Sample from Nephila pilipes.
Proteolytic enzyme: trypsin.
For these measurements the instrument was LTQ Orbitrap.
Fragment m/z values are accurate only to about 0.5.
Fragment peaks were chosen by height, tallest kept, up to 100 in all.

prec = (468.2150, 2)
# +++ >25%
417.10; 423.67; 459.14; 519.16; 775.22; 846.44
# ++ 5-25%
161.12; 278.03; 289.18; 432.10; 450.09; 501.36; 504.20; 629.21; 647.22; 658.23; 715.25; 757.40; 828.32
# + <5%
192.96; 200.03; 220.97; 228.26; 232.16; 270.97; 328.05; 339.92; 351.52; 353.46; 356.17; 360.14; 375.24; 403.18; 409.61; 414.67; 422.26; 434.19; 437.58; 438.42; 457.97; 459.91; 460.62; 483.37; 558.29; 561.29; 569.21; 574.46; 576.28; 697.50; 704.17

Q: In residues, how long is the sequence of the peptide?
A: The peptide has 12 residues.

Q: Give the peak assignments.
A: 161.12 -> y2, 289.18 -> y4, 360.14 -> y5, 417.10 -> y6, 504.20 -> y7, 561.29 -> y8, 658.23 -> y9, 715.25 -> y10, 220.97 -> b2, 278.03 -> b3, 432.10 -> b5, 519.16 -> b6, 576.28 -> b7, 647.22 -> b8, 704.17 -> b9, 775.22 -> b10, 846.44 -> b11, 629.21 -> b8-H2O, 757.40 -> b10-H2O, 828.32 -> b11-H2O, 192.96 -> a2, 459.14 -> prec-H2O++

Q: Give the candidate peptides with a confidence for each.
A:
  GYGPGSGAGAAA	99%